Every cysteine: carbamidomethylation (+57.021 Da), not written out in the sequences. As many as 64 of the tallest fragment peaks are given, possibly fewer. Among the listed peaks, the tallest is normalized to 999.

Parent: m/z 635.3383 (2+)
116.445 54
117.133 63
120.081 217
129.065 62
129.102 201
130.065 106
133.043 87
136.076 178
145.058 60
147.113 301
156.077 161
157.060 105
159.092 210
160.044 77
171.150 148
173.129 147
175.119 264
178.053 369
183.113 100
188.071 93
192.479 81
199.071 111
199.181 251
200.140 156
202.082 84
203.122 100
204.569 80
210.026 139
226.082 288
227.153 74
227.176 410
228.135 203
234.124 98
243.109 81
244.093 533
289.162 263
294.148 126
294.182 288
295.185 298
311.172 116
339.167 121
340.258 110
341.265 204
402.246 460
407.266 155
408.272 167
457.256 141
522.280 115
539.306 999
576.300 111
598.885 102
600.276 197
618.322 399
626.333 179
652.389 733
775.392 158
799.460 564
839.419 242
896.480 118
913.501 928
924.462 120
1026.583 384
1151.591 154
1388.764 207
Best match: ENLNFLHLNR - confident, 99%
PTMs: none
Chemical formula: C56H88N18O16
Precursor mass error: -0.4 ppm
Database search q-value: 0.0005
Protein: ATPase family AAA domain-containing protein 2 (Atad2, Q8CDM1)
Protein's organism: Mus musculus
Order taken from the database: E1-N2
Marked peaks:
  175.119 y1
  289.162 y2
  402.246 y3
  539.306 y4
  652.389 y5
  799.460 y6
  913.501 y7
  457.256 y7++
  1026.583 y8
  244.093 b2
  522.280 y4-NH3
  896.480 y7-NH3
  226.082 b2-H2O
  339.167 b3-H2O
  600.276 b5-H2O
  626.333 parent-H2O++
  200.140 internal NL-CO
  228.135 internal NL
  120.081 immonium F

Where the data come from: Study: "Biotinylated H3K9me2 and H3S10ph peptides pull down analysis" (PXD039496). Sample: Mus musculus. Mouse spermatogonial stem cells were differentiated in vitro for 48 h by co-culture with testicular somatic cells, and lysates were used for pull-down with biotinylated histone H3 peptides. Unmodified H3, H3K9me2 and H3S10ph peptide baits (three replicates each) were compared to identify modification-specific binding proteins. The sample: strain: EGFP-SSC cell line; material: spermatogonial stem cell lysate; treatment: H3K9me2 peptide bait; time: 48 h differentiation co-culture; extract: biotin-streptavidin peptide pull-down, on-bead digest. Digestion: trypsin. MS used: Orbitrap Fusion Lumos. Fragments with a clear isotope pattern were recalculated as singly charged ions.